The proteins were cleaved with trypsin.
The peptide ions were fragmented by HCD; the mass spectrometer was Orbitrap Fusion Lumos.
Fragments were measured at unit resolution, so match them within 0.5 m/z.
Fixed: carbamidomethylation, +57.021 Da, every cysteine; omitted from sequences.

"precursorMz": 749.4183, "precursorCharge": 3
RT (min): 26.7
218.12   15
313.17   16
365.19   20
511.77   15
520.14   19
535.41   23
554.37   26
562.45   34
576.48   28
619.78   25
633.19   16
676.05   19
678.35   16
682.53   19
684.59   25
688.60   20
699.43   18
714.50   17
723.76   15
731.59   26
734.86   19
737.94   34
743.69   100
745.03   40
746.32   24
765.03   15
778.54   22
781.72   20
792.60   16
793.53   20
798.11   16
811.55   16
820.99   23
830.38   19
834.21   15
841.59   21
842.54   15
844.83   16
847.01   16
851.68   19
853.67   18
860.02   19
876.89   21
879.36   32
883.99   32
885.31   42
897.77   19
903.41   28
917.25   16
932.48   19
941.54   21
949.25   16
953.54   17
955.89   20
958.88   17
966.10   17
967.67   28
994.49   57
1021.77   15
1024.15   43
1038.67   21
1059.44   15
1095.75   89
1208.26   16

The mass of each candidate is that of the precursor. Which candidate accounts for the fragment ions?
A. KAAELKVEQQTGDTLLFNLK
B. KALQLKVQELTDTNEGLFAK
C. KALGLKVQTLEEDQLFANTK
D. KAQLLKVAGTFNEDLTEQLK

Result: B, KALQLKVQELTDTNEGLFAK. The counts of b and y ions that match are 4 for A, 24 for B, 6 for C and 9 for D.

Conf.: 99%
Matched peaks:
| m/z | ion |
|---|---|
| 218.12 | y2 |
| 313.17 | b3 |
| 365.19 | y3 |
| 520.14 | b9²⁺ |
| 535.41 | y5 |
| 554.37 | b5 |
| 576.48 | b10²⁺ |
| 682.53 | b6 |
| 684.59 | b12²⁺ |
| 734.86 | b13²⁺ |
| 743.69 | precursor-H2O³⁺ |
| 778.54 | y7 |
| 781.72 | b7 |
| 847.01 | y15²⁺ |
| 879.36 | y8 |
| 885.31 | b16²⁺ |
| 903.41 | y16²⁺ |
| 941.54 | b17²⁺ |
| 967.67 | y17²⁺ |
| 994.49 | y9 |
| 1024.15 | y18²⁺ |
| 1038.67 | b9 |
| 1095.75 | y10 |